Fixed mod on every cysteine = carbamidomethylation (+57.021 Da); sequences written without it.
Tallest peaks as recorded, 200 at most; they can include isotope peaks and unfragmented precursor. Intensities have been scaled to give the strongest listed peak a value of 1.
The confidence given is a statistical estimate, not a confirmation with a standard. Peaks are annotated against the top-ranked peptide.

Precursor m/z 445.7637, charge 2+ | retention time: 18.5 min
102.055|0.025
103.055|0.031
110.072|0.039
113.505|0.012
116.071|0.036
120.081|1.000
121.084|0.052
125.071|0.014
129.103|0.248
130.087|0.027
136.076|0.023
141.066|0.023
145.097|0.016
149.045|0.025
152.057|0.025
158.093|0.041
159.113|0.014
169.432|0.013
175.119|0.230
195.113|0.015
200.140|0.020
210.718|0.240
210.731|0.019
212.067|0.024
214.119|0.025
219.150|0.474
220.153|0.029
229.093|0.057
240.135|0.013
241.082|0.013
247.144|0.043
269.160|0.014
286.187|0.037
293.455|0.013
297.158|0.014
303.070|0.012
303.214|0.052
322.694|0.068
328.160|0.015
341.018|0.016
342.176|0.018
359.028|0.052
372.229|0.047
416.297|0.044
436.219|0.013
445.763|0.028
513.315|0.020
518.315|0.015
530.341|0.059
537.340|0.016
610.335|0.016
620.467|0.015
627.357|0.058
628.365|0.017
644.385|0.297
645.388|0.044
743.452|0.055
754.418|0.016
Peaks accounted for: 120.081: immonium F; 219.150: a2; 644.385: y5; 175.119: y1; 322.694: y5^2; 530.341: y4; 627.357: y5-NH3; 229.093: NN internal; 743.452: y6; 121.084: immonium F 13C; 303.214: y2; 372.229: y6^2; 645.388: y5 13C; 416.297: y3; 247.144: b2; 158.093: y1-NH3; 286.187: y2-NH3; 220.153: a2 13C; 445.763: p^2; 214.119: VN internal; 513.315: y4-NH3; 342.176: NNI internal; 628.365: y5-NH3 13C; 328.160: VNN internal
Match: FVNNIKR
Confidence in the match: very strong
Runners-up: none found
Formula: C40H67N13O10
Share of listed intensity explained: 71%
Order not shown by the fragments: none

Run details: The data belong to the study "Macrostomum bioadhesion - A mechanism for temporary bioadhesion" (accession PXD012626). The sample material stems from Macrostomum lignano. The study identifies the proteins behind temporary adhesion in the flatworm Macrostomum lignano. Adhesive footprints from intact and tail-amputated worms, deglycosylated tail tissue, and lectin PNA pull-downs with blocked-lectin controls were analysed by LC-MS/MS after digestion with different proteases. The sample: strain: DV1. The peptides result from digestion with trypsin. The peptide ions were fragmented by HCD; the mass spectrometer was Q Exactive.